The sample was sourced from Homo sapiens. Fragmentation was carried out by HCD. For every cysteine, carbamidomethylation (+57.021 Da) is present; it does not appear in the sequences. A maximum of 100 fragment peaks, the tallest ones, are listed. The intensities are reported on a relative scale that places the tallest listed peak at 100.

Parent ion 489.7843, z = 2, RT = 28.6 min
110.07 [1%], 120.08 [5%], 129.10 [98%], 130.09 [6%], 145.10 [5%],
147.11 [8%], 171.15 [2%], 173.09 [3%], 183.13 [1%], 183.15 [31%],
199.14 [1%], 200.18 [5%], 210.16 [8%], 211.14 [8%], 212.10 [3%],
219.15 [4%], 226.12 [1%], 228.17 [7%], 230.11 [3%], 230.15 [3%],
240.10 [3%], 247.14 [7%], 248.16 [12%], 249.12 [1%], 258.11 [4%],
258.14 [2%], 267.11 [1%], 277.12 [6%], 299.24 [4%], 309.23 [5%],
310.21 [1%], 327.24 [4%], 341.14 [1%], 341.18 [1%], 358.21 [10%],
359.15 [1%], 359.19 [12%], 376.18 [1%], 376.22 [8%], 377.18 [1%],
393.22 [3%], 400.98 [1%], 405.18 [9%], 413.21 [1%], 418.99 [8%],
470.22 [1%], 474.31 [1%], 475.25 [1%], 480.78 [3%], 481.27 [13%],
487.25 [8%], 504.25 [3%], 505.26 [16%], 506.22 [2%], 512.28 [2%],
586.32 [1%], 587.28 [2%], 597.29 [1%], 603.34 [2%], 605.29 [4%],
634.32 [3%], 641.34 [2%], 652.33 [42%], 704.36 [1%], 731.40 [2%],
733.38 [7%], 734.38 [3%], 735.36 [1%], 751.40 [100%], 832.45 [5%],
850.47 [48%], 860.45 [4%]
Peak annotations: y6+ 751.40, y1-H2O+ 129.10, y7+ 850.47, y5+ 652.33, y4+ 505.26, precursor-NH3++ 481.27, y3-NH3+ 359.19, y2+ 248.16, y3-H2O+ 358.21, int FEQ 405.18, y4-H2O+ 487.25, y1+ 147.11, b2-H2O+ 210.16, b2-NH3+ 211.14, b2+ 228.17, int VF 247.14, y6-H2O+ 733.38, int FE 277.12, y1-NH3+ 130.09, F immonium 120.08, a2+ 200.18, b7+ 832.45, b3-H2O+ 309.23, int VF-CO 219.15, int EQ 258.11, b3+ 327.24, a3+ 299.24, int EQ-H2O 240.10, precursor-H2O++ 480.78, y6-NH3+ 734.38, y5-H2O+ 634.32, int VFEQ 504.25, int QT-H2O 212.10, int QT 230.11, y2-H2O+ 230.15, b6+ 731.40, int FEQT 506.22, int VV-CO 171.15, b3-NH3+ 310.21, int VV 199.14, int VVFE 475.25, b4+ 474.31, b5-NH3+ 586.32, int EQT 359.15, int EQT-H2O 341.14, int FE-CO 249.12
Leading candidate: KVVFEQTK, very strong
Modifications: none
Molecular formula: C45H75N11O13
Calculated mass: 977.5546 Da
Error: -0.5 ppm
Bond coverage: 6 of 7
Observed mass: 977.554 Da
Residues whose order the peaks leave open: E5-Q6